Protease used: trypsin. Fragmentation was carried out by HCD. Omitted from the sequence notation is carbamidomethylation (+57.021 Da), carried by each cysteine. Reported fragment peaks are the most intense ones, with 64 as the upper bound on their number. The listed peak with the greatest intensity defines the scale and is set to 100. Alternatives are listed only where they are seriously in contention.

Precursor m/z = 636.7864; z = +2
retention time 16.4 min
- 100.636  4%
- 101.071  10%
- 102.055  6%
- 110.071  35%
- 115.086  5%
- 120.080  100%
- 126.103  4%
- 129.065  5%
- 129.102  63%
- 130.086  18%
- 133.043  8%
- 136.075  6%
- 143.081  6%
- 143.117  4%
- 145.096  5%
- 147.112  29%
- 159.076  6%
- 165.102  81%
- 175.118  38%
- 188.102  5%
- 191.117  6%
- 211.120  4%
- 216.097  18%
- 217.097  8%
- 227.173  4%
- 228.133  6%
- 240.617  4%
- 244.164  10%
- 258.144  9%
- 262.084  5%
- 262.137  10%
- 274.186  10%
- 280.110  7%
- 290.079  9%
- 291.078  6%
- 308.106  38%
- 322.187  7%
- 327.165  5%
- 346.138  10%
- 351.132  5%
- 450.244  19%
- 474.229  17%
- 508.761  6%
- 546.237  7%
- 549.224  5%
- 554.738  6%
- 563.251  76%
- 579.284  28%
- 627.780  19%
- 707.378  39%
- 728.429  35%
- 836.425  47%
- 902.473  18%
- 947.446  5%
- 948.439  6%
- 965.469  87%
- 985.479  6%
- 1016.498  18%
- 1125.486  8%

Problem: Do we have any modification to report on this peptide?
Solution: The answer is no.

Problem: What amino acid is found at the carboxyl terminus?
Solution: Arginine (R)

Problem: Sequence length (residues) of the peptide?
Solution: Length: 9 residues.

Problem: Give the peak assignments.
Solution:
y1 +R: 175.12
y2 +F: 322.19
y3 +Q: 450.24
y4 +E: 579.28
y5 +K: 707.38
y6 +E: 836.43
y7 +E: 965.47
y8 +C: 1125.49
y8 2+: 563.25
b2 +FC: 308.11
y7-H2O: 947.45
y7-NH3: 948.44
y7-H2O 2+: 474.23
y8-NH3 2+: 554.74
a2: 280.11
precursor-H2O 2+: 627.78
internal EK: 258.14
internal CE-CO: 262.08
internal CE: 290.08
imm. Q: 101.07
imm. E: 102.06
imm. F: 120.08
imm. C(cam): 133.04

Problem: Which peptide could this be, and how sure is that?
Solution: FCEEKEQFR (0.99)